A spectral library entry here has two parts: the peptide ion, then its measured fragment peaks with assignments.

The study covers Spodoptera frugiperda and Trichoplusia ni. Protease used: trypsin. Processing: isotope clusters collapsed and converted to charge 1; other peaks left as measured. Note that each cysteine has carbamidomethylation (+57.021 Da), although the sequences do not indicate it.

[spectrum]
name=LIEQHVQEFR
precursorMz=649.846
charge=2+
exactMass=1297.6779
|Peak m/z|Abundance %|Annotation|
|---|---|---|
|142.113|2||
|147.076|4||
|147.112|3||
|147.394|10||
|147.418|9||
|161.469|3||
|175.119|3|y1|
|192.964|3||
|199.181|35|a2|
|209.808|3||
|226.119|3||
|227.176|13|b2|
|258.108|4|int(EQ)|
|260.107|4||
|316.744|3||
|322.186|18|y2|
|367.217|3||
|390.243|5||
|408.211|13|y6^2|
|451.232|5|y3|
|469.242|30||
|579.290|26|y4|
|593.315|5||
|593.810|9||
|618.325|8||
|621.335|4|b5|
|631.335|15||
|632.317|29||
|678.358|38|y5|
|801.438|9||
|815.416|57|y6|
|829.435|51||
|925.461|22|y7-H2O|
|943.478|23|y7|
|1054.513|27|y8-H2O|
|1072.517|55|y8|
|1233.604|28||
|1297.683|100||
Reliability: 99%

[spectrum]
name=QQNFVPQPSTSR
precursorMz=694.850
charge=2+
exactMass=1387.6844
|Peak m/z|Abundance %|Annotation|
|---|---|---|
|129.103|7||
|144.084|4||
|175.119|2|y1|
|226.118|6|int(PQ)|
|229.101|2||
|239.114|5|b2-H2O|
|240.097|5|b2-NH3|
|243.146|2||
|257.125|2|b2|
|341.143|2||
|344.127|12||
|354.140|22|b3-NH3|
|363.189|4||
|429.219|2||
|452.214|2||
|456.189|2||
|457.213|15||
|469.238|3||
|472.228|2||
|473.215|6||
|477.233|2||
|500.228|6|b4-H2O|
|501.210|10|b4-NH3|
|530.260|2|y5-NH3|
|540.253|9||
|547.284|11|y5|
|555.268|2||
|556.265|2||
|558.260|5||
|599.296|4|b5-H2O|
|668.310|6||
|677.832|2||
|685.844|13|prec-H2O^2|
|686.328|21||
|703.324|9||
|772.396|100|y7|
|871.470|10|y8|
|872.462|4||
|1018.525|7|y9|
|1132.570|23|y10|
Reliability: 99%

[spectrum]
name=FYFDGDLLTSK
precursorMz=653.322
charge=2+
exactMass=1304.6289
|Peak m/z|Abundance %|Annotation|
|---|---|---|
|120.081|44|immonium F|
|129.102|2|y1-H2O|
|136.076|48|immonium Y|
|144.081|12||
|147.112|5|y1|
|171.092|3||
|226.119|5||
|234.145|3|y2|
|283.144|100|a2|
|311.139|20|b2|
|335.193|17|y3|
|355.068|2||
|357.068|3||
|359.029|7||
|361.026|10||
|430.093|2||
|431.088|6||
|435.151|3|int(FDGD)|
|448.275|10|y4|
|469.316|5||
|561.362|9|y5|
|570.326|5||
|608.313|2||
|616.300|3||
|661.325|2||
|721.411|3||
|733.411|22|y7|
|830.422|2|y8-H2O|
|831.408|2|y8-NH3|
|836.423|2||
|848.433|36|y8|
|907.460|2||
|977.515|5||
|994.486|2||
|995.507|91|y9|
|1007.568|3||
|1051.510|9||
|1108.601|3||
|1158.579|14|y10|
|1163.601|10||
Reliability: 99%

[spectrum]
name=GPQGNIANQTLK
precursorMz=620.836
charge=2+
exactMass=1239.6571
|Peak m/z|Abundance %|Annotation|
|---|---|---|
|127.087|26|a2|
|129.102|5|y1-H2O|
|130.086|4|y1-NH3|
|147.113|10|y1|
|155.082|21|b2|
|172.109|7||
|226.119|8|int(PQ)|
|260.197|10|y2|
|265.131|5|b3-H2O|
|266.112|5|b3-NH3|
|283.104|5||
|283.140|14|b3|
|340.161|7|b4|
|361.245|12|y3|
|368.192|5||
|392.156|12||
|397.182|5|int(PQGN)|
|409.184|4||
|420.152|8||
|437.180|10|b5-NH3|
|472.280|4|y4-NH3|
|489.304|6|y4|
|510.269|4|int(PQGNI)|
|533.236|5||
|539.295|4|a6|
|550.263|10|b6-NH3|
|567.292|4|b6|
|603.345|23|y5|
|603.816|4||
|612.323|7|prec-NH3^2|
|674.384|72|y6|
|787.466|34|y7|
|901.513|24|y8|
|941.513|7|y9-NH3|
|958.532|100|y9|
|1068.579|9|y10-H2O|
|1069.567|34|y10-NH3|
|1086.591|29|y10|
|1166.621|5|y11-NH3|
|1183.643|19|y11|
Reliability: 99%

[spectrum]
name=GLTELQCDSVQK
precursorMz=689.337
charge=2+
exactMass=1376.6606
|Peak m/z|Abundance %|Annotation|
|---|---|---|
|143.118|47|a2|
|147.112|14|y1|
|171.112|13|b2|
|203.102|9|int(TE-CO)|
|220.859|8||
|231.097|20|int(TE)|
|231.352|9||
|254.150|19|b3-H2O|
|258.145|17|y2-NH3|
|272.161|18|b3|
|383.191|17|b4-H2O|
|461.270|14|y4|
|736.330|53|y6|
|773.698|10||
|847.367|39|y7-NH3|
|864.387|84|y7|
|977.474|100|y8|
|1106.516|20|y9|
Reliability: 99%

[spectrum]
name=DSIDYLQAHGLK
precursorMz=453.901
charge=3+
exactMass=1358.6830
|Peak m/z|Abundance %|Annotation|
|---|---|---|
|120.081|26||
|129.102|26|y1-H2O|
|130.050|15||
|130.086|17|y1-NH3|
|136.076|47|immonium Y|
|147.113|26|y1|
|169.133|11||
|173.129|23|int(SI-CO)|
|175.072|50|a2|
|201.124|18|int(SI)|
|203.067|22|b2|
|229.118|19|int(ID)|
|234.145|15||
|249.159|12||
|251.103|87|int(DY-CO)|
|275.140|14||
|279.099|30|int(DY)|
|298.139|14|b3-H2O|
|311.171|21||
|317.220|22|y3|
|382.208|26||
|425.250|27||
|435.333|36||
|476.272|11||
|525.316|47|y5|
|591.298|22||
|635.355|16||
|636.348|32|y6-NH3|
|653.375|67|y6|
|660.344|11||
|766.457|100|y7|
|775.362|57||
|793.373|27||
|806.390|27||
|929.522|20|y8|
|929.532|17||
|932.481|14||
|1044.550|57|y9|
|1099.525|11||
|1246.591|12||
Reliability: 99%